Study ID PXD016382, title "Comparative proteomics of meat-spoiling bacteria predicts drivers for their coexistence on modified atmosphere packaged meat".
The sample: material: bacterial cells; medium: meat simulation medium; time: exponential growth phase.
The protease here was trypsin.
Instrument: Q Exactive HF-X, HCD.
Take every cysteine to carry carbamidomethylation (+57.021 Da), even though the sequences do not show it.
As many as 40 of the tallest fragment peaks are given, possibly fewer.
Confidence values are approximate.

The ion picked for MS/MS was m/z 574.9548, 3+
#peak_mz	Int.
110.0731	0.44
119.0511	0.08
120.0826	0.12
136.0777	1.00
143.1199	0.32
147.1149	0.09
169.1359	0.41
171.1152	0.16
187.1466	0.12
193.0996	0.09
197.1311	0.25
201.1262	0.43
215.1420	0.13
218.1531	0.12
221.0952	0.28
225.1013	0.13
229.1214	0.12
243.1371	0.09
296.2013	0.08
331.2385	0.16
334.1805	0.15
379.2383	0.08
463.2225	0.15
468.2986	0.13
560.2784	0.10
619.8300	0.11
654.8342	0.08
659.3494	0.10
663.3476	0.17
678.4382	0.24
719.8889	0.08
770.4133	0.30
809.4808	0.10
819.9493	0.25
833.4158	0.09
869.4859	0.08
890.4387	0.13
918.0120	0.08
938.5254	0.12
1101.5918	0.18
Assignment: DIITDAGFGPYFNHR, probability 60%
Observed mass: 1721.843 Da
Peaks accounted for: 229.12 = b_2, 833.42 = b_8, 890.44 = b_9, 201.13 = a_2, 110.07 = imm(H), 120.08 = imm(F), 136.08 = imm(Y)